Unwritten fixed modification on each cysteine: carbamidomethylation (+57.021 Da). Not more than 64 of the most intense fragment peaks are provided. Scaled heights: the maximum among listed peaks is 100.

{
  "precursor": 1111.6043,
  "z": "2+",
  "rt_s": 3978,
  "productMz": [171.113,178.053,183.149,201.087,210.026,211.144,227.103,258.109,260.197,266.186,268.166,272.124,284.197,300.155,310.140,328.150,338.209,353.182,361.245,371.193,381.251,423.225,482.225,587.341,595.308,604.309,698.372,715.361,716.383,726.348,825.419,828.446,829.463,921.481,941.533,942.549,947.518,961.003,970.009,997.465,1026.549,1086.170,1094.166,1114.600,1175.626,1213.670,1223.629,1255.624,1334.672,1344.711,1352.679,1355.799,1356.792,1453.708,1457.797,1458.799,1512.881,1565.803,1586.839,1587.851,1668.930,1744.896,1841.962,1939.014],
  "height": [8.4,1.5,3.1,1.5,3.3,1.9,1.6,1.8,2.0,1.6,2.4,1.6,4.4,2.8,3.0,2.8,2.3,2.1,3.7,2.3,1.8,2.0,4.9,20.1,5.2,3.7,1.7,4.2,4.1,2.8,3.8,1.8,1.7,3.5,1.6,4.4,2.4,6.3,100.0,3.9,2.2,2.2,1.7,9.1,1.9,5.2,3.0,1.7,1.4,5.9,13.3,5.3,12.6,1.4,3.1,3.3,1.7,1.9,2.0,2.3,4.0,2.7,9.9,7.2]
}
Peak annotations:
b2	171.113
internal LP-CO	183.149
internal LP	211.144
internal EP	227.103
y2	260.197
b3-H2O	266.186
internal VGD	272.124
b3	284.197
internal PET-H2O	310.140
internal PET	328.150
internal PPGT	353.182
y3	361.245
b4	381.251
internal PPGTE	482.225
y5	587.341
internal PPGTEI	595.308
y6-H2O	698.372
y6	716.383
y7	829.463
y17++	921.481
y8	942.549
y18-H2O++	961.003
y18++	970.009
y19++	1026.549
y10	1114.600
y11	1213.670
y12	1344.711
y13	1457.797
y13 M+1	1458.799
y14	1586.839
y14 M+1	1587.851
y16	1744.896
y17	1841.962
y18	1939.014
Hits:
  AVLPPGTEIMVGDLLEPETIK 0.99
Modified residues: none | Elemental formula: C100H168N22O32S | Theoretical neutral mass: 2221.1916 Da | Matched intensity: 72% | Source protein: Ycf39 protein (ycf39, P74029) | Location: 39-59 | Organism: Synechocystis sp. | Measured neutral mass: 2221.194 Da

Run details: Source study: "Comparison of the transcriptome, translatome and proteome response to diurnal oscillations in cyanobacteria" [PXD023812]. Sample source (organism): Synechocystis sp. PCC 6803 substr. GT-I. Conditions of this sample: strain: PCC 6803 substrain GT-I; material: cells; medium: BG-11; setting: turbidostat photobioreactor, artificial day-night light regime, 7% CO2. Digestion enzyme: trypsin. Acquisition details: instrument Q Exactive HF, fragmentation HCD.